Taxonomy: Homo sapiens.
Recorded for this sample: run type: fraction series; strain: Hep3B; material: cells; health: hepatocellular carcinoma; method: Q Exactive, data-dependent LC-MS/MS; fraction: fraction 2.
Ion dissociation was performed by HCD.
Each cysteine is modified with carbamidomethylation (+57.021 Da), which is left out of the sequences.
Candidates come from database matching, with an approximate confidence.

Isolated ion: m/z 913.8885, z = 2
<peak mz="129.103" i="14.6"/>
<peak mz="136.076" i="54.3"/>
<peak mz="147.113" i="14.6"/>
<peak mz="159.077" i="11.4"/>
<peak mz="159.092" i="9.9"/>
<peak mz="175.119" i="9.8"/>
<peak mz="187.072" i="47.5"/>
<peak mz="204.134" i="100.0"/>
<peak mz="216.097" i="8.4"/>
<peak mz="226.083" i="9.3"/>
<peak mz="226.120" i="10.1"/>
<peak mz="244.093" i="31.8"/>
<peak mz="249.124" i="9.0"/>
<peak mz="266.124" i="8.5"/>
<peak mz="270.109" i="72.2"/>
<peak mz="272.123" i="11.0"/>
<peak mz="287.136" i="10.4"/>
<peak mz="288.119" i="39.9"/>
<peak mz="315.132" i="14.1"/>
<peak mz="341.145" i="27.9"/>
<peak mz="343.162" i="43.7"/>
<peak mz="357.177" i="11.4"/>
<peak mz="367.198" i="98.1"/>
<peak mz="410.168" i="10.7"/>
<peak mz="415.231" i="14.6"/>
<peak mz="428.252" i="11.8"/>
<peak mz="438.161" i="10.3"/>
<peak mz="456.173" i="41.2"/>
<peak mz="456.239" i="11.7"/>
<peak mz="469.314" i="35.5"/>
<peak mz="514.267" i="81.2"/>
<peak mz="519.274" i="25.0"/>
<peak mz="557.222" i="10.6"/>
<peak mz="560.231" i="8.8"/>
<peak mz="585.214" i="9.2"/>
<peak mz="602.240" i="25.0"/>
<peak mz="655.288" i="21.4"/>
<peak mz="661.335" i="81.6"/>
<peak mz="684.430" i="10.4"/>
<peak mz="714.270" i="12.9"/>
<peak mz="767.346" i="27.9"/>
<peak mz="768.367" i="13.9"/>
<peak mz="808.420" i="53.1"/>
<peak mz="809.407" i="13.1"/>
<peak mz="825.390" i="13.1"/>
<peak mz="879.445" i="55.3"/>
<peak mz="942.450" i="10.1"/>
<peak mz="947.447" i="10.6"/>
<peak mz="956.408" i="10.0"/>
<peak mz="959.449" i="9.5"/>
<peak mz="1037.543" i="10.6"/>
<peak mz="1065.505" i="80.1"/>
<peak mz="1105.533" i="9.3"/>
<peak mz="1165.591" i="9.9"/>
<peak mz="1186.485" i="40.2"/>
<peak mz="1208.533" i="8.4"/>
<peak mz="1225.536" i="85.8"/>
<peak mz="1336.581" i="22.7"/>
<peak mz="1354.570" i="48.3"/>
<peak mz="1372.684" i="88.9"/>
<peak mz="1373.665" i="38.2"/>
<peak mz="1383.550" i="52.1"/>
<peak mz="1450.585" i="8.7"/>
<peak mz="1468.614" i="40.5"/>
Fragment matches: 129.103 y1-H2O, 136.076 Imm-Y, 147.113 y1, 159.077 a2, 187.072 b2, 204.134 y2, 216.097 internal-NE-CO, 226.083 internal-NE-H2O, 244.093 internal-NE, 270.109 b3-H2O, 287.136 internal-TAN, 288.119 b3, 315.132 internal-ANE, 341.145 b4-H2O, 367.198 y3, 456.173 b5-NH3, 514.267 y4, 585.214 b6-NH3, 602.240 b6, 661.335 y5, 879.445 y7, 1065.505 y9, 1225.536 y10, 1354.570 y11, 1468.614 y12
Potential peptides:
- GETANECGEAFFFYGK (99%)
Mods: only the fixed ones
Molecular formula: C82H111N19O27S
Calculated mass: 1825.7618 Da
Precursor mass error: +0.4 ppm
Intensity explained: 60%
Cleavages seen: 12 of 15
Organism: Homo sapiens
Measured neutral mass: 1825.762 Da
Order not shown by the fragments: G1-E2, G8-E9, A10-F11